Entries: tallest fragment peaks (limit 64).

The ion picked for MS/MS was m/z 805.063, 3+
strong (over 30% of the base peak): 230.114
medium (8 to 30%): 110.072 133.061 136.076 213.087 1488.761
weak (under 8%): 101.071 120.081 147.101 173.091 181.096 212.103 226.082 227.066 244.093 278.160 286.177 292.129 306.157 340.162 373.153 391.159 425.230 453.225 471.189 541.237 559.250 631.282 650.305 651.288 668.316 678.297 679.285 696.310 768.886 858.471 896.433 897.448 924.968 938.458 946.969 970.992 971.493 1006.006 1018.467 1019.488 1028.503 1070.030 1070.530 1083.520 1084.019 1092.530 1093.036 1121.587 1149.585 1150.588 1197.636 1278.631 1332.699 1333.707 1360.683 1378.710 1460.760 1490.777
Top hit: QDFPAHPIEPRPPAPGGQYQPN
Confidence: 0.90
Alternative assignments: n/a
Modified residues: none
Elemental formula: C109H157N31O32
Calculated monoisotopic mass: 2412.1611 Da
Source protein: Uncharacterized protein (CHLRE_14g613550v5, A0A2K3CXE3)
Protein positions: 71-92
Observed mass: 2412.167 Da
Specificity: one end was not made by the enzyme
Residues the ladder does not order: Q1-D2, P4-A5, P7-Q18
Assignments:
y1 +N 133.061
y2 +P 230.114
b2 +QD 244.093
b3 +F 391.159
b5 +PA 559.250
b6 +H 696.310
b18^2+ 946.969
b19^2+ +Y 1028.503
b20^2+ +Q 1092.530
y2-H2O 212.103
y2-NH3 213.087
y3-H2O 340.162
b2-H2O 226.082
b2-NH3 227.066
b3-H2O 373.153
b4-NH3 471.189
b5-H2O 541.237
b6-H2O 678.297
b6-NH3 679.285
b9-NH3 1018.467
b14-NH3^2+ 768.886
b18-NH3^2+ 938.458
b19-H2O^2+ 1019.488
b20-H2O^2+ 1083.520
b20-NH3^2+ 1084.019
a1 101.071
a6 668.316
int. QY 292.129
int. PAH 306.157
int. FPAH 453.225
int. PGGQYQ 631.282
immonium H 110.072
immonium F 120.081
immonium Y 136.076
b20^2+ M+1 1093.036

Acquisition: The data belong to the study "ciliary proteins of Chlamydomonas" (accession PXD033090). Taxon: Chlamydomonas reinhardtii. The study asks how different transition zone proteins control the protein composition of cilia in Chlamydomonas reinhardtii. Cilia were isolated from wild type and three transition zone mutants (tctn1, cep290, nphp4) and profiled by label-free proteomics. The sample: strain: 21gr (CC-1690, mt+); genotype: wild type; material: cilia. The proteins were cleaved with trypsin. Mass spectrometer: Q Exactive HF. Fragmentation method: HCD.